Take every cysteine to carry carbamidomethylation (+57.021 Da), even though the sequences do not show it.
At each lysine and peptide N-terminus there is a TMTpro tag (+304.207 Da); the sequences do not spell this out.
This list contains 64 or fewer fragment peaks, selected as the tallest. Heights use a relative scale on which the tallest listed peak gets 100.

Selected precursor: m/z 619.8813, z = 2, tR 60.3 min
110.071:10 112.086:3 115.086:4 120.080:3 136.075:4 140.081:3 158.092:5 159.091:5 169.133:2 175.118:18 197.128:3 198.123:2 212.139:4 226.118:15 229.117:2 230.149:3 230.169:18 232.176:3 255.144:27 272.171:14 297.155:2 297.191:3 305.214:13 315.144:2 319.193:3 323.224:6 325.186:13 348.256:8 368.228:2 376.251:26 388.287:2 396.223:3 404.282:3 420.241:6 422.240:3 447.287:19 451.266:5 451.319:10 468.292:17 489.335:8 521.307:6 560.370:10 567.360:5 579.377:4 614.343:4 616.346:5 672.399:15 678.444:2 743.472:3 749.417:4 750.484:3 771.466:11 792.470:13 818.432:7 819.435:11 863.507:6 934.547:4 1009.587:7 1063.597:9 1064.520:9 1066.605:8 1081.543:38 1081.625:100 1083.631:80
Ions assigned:
m/z 175.118: y1 +R
m/z 272.171: y2 +P
m/z 468.292: y4 +PV
m/z 567.360: y5 +V
m/z 792.470: y7 +PQ
m/z 863.507: y8 +A
m/z 376.251: b1 +A
m/z 447.287: b2 +A
m/z 672.399: b4 +PQ
m/z 771.466: b5 +V
m/z 158.092: y1-NH3
m/z 255.144: y2-NH3
m/z 451.266: y4-NH3
m/z 348.256: a1
m/z 743.472: a5
m/z 297.155: int. APQ
m/z 325.186: int. PQV
m/z 396.223: int. APQV
m/z 422.240: int. PQVP
m/z 521.307: int. PQVPV
m/z 112.086: R-NH3 immonium
m/z 305.214: intact tag
Possible identities: {"AAPQVPVPR": "confident, 99%"}
Modifications: only the fixed ones; Chemical formula: C50[13C]7H96N14[15N]2O14; Calculated monoisotopic mass: 1237.7467 Da; Cleavages seen: 6 of 8; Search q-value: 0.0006; Organism: Mus musculus; Measured neutral mass: 1237.748 Da; Residues the ladder does not order: P3-Q4, P6-V7

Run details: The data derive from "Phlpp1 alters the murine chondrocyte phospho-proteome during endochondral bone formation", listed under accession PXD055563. The biological material was derived from Mus musculus. Digestion protease: trypsin. Instrument | Orbitrap Fusion Lumos.